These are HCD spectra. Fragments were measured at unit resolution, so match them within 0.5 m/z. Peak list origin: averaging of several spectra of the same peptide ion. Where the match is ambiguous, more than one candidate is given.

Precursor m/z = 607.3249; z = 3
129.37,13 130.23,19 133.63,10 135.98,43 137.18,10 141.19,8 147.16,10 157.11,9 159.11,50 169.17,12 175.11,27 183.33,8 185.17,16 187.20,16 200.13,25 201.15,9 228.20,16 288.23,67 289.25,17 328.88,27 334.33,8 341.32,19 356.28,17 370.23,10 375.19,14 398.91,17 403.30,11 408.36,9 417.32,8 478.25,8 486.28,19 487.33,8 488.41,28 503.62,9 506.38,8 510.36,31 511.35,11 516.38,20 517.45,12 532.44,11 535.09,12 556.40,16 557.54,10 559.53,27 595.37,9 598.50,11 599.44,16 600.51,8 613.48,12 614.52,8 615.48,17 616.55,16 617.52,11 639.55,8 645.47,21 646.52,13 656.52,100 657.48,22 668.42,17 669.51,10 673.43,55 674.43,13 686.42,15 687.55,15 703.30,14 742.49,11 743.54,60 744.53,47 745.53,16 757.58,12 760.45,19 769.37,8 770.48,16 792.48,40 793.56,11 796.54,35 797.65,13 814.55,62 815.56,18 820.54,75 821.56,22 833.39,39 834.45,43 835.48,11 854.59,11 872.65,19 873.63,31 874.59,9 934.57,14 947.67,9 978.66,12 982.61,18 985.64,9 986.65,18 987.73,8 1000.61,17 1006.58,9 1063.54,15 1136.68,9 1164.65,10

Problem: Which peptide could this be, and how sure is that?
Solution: RAQPGYFWGTPALSLR
Probability: 99%

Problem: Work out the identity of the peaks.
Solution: 175.11 y1 | 288.23 y2 | 488.41 y4 | 559.53 y5 | 656.52 y6 | 757.58 y7 | 814.55 y8 | 1000.61 y9 | 228.20 b2 | 356.28 b3 | 510.36 b5 | 673.43 b6 | 820.54 b7 | 1006.58 b8 | 1063.54 b9 | 532.44 b9^2 | 1164.65 b10 | 645.47 a6 | 792.48 a7 | 135.98 imm. Y | 159.11 imm. W | 511.35 b5 iso1 | 657.48 y6 iso1 | 674.43 b6 iso1 | 815.56 y8 iso1 | 821.56 b7 iso1

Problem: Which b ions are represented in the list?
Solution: b2, b3, b5, b6, b7, b8, b9 and b10.